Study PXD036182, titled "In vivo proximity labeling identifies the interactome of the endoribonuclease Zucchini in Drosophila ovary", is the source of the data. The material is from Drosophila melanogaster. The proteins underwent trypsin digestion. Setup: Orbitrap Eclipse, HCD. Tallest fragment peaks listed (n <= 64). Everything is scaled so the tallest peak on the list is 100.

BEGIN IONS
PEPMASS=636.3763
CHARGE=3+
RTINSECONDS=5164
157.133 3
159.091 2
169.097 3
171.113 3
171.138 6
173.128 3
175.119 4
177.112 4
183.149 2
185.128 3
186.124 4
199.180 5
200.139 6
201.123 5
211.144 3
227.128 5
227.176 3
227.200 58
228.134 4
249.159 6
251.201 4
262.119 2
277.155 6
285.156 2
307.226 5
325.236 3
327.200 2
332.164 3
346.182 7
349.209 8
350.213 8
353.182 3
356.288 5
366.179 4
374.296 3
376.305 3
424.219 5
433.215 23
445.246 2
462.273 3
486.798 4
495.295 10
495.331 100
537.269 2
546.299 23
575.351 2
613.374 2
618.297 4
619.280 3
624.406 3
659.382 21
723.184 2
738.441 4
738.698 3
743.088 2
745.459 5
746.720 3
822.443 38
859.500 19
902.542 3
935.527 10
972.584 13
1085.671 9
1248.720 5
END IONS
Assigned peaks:
175.119 y1
285.156 int. GLN
332.164 b2-NH3
346.182 y3
433.215 y4
445.246 b3-NH3
462.273 b3
486.798 b8²⁺
546.299 y5
575.351 b4
659.382 y6
745.459 b6
822.443 y7
859.500 b7
935.527 y8
972.584 b8
1085.671 b9
1248.720 b10
Putative peptide: [Carbamidomethyl]-YKLLGLNLLYLLSGNR
Posterior probability: 0.50
Competing matches: YK[Carbamidomethyl]LLGLNLLYLLSGNR (0.20); anything else (0.30)